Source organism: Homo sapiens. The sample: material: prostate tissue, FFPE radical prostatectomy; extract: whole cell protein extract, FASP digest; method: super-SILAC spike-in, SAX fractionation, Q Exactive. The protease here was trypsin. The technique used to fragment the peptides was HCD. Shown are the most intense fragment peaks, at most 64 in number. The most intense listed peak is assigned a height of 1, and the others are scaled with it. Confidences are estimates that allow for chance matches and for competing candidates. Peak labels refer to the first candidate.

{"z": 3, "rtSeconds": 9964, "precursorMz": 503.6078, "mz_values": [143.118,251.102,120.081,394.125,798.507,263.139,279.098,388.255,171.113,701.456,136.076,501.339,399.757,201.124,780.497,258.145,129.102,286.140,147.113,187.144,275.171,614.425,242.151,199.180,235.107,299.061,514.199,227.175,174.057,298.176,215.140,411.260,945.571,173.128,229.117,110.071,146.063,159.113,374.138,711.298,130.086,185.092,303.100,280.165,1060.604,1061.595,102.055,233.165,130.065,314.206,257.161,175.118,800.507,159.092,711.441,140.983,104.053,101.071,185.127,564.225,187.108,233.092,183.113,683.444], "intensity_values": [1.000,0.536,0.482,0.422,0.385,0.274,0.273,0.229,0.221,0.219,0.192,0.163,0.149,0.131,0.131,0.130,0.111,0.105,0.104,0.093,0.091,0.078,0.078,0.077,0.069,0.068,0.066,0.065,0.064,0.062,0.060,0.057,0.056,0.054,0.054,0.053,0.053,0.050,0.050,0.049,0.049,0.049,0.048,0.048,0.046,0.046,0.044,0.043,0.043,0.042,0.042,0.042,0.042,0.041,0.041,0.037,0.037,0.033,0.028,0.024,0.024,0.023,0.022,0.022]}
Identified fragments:
101.071	imm Q
120.081	imm F
129.102	y1-H2O
130.086	y1-NH3
136.076	imm Y
143.118	a2
147.113	y1
171.113	b2
173.128	SL-CO internal
183.113	SL-H2O internal
185.092	PS internal
199.180	LI-CO internal
201.124	SL internal
227.175	LI internal
229.117	ID internal
242.151	LQ internal
251.102	DY-CO internal
257.161	y2-H2O
258.145	a3
275.171	y2
279.098	DY internal
280.165	PSL-H2O internal
286.140	b3
298.176	PSL internal
314.206	SLI internal
388.255	y3
394.125	DYD internal
399.757	y7++
411.260	PSLI internal
501.339	y4
564.225	b5
614.425	y5
683.444	y6-H2O
701.456	y6
711.298	b6
780.497	y7-H2O
798.507	y7
945.571	y8
1060.604	y9
Best match: GIDYDFPSLILQK
Match confidence: 0.99
Mods: none | Calculated monoisotopic mass: 1507.7922 Da | Mass error: +6.2 ppm | Cleavages seen: 11 of 12 | Organism: Homo sapiens | Precursor neutral mass: 1507.802 Da